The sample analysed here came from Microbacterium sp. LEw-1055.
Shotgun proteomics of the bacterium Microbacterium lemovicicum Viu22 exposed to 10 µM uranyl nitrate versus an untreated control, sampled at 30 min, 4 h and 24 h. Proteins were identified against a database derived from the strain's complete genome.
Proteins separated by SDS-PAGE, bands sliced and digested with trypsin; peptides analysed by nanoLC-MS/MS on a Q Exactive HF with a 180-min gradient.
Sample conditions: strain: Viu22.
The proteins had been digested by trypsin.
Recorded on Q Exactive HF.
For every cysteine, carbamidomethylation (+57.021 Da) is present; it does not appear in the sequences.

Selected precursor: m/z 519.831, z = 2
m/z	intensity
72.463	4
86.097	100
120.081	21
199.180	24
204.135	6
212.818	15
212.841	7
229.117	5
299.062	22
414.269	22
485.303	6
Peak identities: 86.097 L/I immonium; 199.180 a2; 204.135 y2; 229.117 internal ID; 414.269 y4; 485.303 y5
Peptide candidates:
1) IIDLVAPIGK | 90%
Molecular formula: C49H87N11O13
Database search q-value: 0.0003
Source protein: Transcription termination factor Rho (rho, A0A4Y4B8I8)
Location: 362-371
Measured neutral mass: 1037.647 Da
Residues the ladder does not order: I1-V5, P7-I8, G9-K10